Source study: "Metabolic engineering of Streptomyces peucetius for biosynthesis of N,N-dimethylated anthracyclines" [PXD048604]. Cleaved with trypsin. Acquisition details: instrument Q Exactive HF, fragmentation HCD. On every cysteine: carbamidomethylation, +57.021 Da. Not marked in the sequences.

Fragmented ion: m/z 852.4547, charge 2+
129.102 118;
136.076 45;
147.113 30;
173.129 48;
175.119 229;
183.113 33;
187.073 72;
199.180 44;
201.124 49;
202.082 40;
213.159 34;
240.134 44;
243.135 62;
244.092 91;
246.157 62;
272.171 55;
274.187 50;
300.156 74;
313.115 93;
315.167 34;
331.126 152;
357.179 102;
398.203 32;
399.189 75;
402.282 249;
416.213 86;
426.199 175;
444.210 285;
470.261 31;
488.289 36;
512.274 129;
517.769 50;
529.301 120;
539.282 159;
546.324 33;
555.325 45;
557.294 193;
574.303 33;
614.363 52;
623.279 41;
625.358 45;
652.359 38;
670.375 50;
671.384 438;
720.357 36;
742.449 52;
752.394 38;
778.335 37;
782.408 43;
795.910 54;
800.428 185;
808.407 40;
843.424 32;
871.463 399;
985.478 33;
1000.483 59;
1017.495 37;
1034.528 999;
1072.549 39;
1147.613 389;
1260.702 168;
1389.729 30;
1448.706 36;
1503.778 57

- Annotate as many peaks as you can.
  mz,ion
175.119,y(1)
274.187,y(2)
402.282,y(3)
614.363,y(5)
671.384,y(6)
800.428,y(7)
871.463,y(8)
1034.528,y(9)
517.769,y(9)^2
1147.613,y(10)
1260.702,y(11)
1389.729,y(12)
1503.778,y(14)
752.394,y(14)^2
795.910,y(15)^2
201.124,b(2)
315.167,b(4)
444.210,b(5)
557.294,b(6)
670.375,b(7)
1017.495,y(9)-NH3
183.113,b(2)-H2O
240.134,b(3)-H2O
426.199,b(5)-H2O
539.282,b(6)-H2O
173.129,a(2)
416.213,a(5)
529.301,a(6)
187.073,GE internal
202.082,SGG internal
243.135,EL internal
244.092,GGE internal
300.156,GEL internal
331.126,SGGE internal
357.179,GGEL internal
398.203,GPDK internal
136.076,Y immonium

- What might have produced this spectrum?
  LSGGELIYAEGPDKVR - very high

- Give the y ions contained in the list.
  y1, y2, y3, y5, y6, y7, y8, y9, y10, y11, y12, y14 and y15.